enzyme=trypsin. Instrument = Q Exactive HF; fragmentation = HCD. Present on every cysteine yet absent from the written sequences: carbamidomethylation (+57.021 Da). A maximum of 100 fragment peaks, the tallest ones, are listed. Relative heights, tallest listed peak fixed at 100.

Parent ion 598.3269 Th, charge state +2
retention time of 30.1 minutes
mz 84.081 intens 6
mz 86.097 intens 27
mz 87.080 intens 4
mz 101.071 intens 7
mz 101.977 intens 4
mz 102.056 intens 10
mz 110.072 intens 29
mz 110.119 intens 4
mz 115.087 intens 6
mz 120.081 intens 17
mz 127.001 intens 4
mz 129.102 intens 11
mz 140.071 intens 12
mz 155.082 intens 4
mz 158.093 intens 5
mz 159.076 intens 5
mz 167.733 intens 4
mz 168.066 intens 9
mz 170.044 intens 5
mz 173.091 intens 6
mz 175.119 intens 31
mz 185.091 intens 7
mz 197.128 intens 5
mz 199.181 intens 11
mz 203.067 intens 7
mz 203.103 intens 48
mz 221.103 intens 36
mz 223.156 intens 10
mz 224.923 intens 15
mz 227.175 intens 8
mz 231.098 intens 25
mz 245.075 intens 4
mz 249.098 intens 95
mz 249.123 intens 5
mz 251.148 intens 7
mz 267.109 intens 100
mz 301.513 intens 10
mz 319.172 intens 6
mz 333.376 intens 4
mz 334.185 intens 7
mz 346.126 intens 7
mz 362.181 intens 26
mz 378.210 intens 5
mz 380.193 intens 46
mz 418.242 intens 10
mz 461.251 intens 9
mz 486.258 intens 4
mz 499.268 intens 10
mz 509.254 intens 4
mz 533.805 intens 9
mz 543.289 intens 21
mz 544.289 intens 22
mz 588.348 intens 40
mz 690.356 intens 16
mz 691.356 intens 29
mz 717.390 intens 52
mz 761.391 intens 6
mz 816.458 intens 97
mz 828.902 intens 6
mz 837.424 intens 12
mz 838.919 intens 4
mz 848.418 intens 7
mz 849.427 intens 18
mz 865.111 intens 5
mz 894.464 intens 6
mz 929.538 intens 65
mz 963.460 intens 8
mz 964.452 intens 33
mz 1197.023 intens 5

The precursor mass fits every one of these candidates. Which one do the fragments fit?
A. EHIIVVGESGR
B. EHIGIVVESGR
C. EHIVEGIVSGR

EHIVEGIVSGR (C). Matching b and y ions: 7 for A, 7 for B and 10 for C.

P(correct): 99%
Interpreted peaks: [(267.109, "b2"), (816.458, "y8"), (249.098, "b2-H2O"), (929.538, "y9"), (717.390, "y7"), (380.193, "b3"), (588.348, "y6"), (175.119, "y1"), (110.072, "imm(H)"), (86.097, "imm(L/I)"), (362.181, "b3-H2O"), (102.056, "a1"), (223.156, "int. HI-CO"), (418.242, "y4"), (533.805, "y10^2"), (461.251, "b4-H2O"), (251.148, "int. HI"), (319.172, "y3"), (158.093, "y1-NH3")]
Further peaks fit a co-eluting peptide: TEDSAFGPVDR, 2+, precursor 597.28. Ions: b2 231.098, b3 346.126, y5 543.289, y6 690.356, y7 761.391, y9 963.460